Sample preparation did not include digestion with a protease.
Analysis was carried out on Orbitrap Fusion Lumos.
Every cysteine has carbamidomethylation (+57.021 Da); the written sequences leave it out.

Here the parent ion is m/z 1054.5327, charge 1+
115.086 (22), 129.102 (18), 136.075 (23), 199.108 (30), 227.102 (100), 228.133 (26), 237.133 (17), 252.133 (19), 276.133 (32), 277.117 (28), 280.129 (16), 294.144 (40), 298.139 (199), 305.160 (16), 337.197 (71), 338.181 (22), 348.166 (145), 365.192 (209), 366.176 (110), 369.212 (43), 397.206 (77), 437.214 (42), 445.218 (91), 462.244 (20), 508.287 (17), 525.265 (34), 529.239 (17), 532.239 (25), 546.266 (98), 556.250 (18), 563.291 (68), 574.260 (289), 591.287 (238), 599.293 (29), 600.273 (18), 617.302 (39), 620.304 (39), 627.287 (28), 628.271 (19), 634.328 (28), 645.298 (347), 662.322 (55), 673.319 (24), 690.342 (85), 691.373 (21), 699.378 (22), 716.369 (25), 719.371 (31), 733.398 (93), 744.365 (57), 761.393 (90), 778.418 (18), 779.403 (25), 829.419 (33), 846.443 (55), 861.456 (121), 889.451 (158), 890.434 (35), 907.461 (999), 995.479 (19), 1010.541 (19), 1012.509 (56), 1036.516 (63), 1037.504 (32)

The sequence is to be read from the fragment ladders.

For the precursor at m/z 1054.5327 in charge state 1+, the neutral mass is 1053.525 Da.

Starting from water plus a proton (19.018), the y series reads from the C-terminus:
y2 294.144: +275.126 = possibly F + Q, or K + M(+15.99)
y ion 690.342: +396.198 = a stretch of undetermined residues
y ion 846.443: +156.101 = R
Remaining mass between the last y ion and MH+: 208.09 = possibly A + H

b-ion series, N-terminus onward, starting at 1.007 (a proton):
b ion 365.192: +364.185 = a stretch of undetermined residues
b ion 462.244: +97.052 = P
b ion 591.287: +129.043 = E
b ion 662.322: +71.035 = A
b ion 761.393: +99.071 = V
b ion 889.451: +128.058 = Q
Subtract the last b ion from the whole peptide (MH+, less water): 147.07 = F

That gives <gap 208.09>RPEAVQF; these steps do not settle the rest.

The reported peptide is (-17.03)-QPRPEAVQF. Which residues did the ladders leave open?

208.09 Da is (-17.03)-QP, whose residues add up to 208.085.
Calculated mass 1053.524 Da; observed 1053.525 Da.

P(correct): 99%
Assignments:
m/z 276.133: y(2)-H2O
m/z 280.129: int. PEA-H2O
m/z 294.144: y(2)
m/z 298.139: int. PEA
m/z 337.197: a(3)
m/z 365.192: b(3)
m/z 397.206: int. PEAV
m/z 445.218: b(4)-NH3
m/z 462.244: b(4)
m/z 525.265: int. PEAVQ
m/z 563.291: a(5)
m/z 574.260: b(5)-NH3
m/z 591.287: b(5)
m/z 634.328: a(6)
m/z 645.298: b(6)-NH3
m/z 662.322: b(6)
m/z 673.319: y(6)-NH3
m/z 690.342: y(6)
m/z 733.398: a(7)
m/z 744.365: b(7)-NH3
m/z 761.393: b(7)
m/z 829.419: y(7)-NH3
m/z 846.443: y(7)
m/z 861.456: a(8)
m/z 889.451: b(8)
m/z 1036.516: p-H2O
m/z 1037.504: p-NH3